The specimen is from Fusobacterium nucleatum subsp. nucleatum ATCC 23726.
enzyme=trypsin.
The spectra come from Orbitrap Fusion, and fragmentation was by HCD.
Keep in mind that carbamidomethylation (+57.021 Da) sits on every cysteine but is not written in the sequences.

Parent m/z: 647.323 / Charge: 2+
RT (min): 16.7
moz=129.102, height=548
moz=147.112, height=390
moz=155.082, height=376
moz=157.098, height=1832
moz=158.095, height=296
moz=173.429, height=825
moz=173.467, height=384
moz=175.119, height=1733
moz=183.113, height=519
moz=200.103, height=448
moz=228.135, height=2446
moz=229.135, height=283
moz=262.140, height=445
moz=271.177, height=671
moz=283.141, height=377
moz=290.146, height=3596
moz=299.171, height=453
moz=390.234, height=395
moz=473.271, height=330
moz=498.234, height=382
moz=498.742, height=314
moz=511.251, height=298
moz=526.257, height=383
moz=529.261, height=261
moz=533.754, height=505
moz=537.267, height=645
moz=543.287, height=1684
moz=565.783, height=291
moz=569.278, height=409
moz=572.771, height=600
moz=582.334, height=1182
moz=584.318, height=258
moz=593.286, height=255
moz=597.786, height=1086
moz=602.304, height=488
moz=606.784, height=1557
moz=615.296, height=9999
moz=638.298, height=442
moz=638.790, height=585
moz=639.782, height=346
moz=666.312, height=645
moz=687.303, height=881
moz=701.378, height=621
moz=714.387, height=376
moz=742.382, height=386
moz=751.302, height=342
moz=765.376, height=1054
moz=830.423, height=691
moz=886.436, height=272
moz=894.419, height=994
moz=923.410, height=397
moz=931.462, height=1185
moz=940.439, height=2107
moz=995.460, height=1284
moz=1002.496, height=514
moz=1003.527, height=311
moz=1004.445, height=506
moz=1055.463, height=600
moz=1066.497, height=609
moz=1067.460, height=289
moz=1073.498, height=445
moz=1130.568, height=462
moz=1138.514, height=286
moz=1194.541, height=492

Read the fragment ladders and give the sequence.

The precursor ion (m/z 647.323, charge 2+) has a neutral mass of 1292.631 Da.

Take water plus a proton (19.018) as the start and read the y series from the C-terminus:
y1 147.112: +128.094 = K
y2 262.140: +115.028 = D
y3 390.234: +128.094 = K
y4 537.267: +147.033 = M(+15.99)
y5 666.312: +129.045 = E
y6 765.376: +99.064 = V
y7 894.419: +129.043 = E
y8 995.460: +101.041 = T
y9 1066.497: +71.037 = A
From the last y ion to the intact peptide (MH+): 227.14 = a gap that could be A + R, or L/I + N, or Q + V

b ladder, read from the N-terminal end, beginning with a proton (1.007):
b? 157.098: +156.091 = a gap that could be R, or G + V
b? 228.135: +71.037 = A
b? 299.171: +71.036 = A
b? 529.261: +230.090 = a gap that could be E + T, or M + V

From these steps alone: <156.091>AATEVEM[Oxidation]KDK.

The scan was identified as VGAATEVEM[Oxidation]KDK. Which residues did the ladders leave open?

VG weighs 156.090, for the gap of 156.091.
Calculated mass 1292.628 Da; observed 1292.631 Da.

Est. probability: 99%
Peak identities:
147.112	y1
262.140	y2
390.234	y3
537.267	y4
666.312	y5
765.376	y6
894.419	y7
995.460	y8
498.234	y8^2
1066.497	y9
533.754	y9^2
569.278	y10^2
597.786	y11^2
157.098	b2
228.135	b3
299.171	b4
529.261	b6
473.271	y4-CH4SO
701.378	y6-CH4SO
830.423	y7-CH4SO
1130.568	y11-CH4SO
565.783	y11-CH4SO^2
511.251	b6-H2O
129.102	a2
271.177	a4
200.103	GAA internal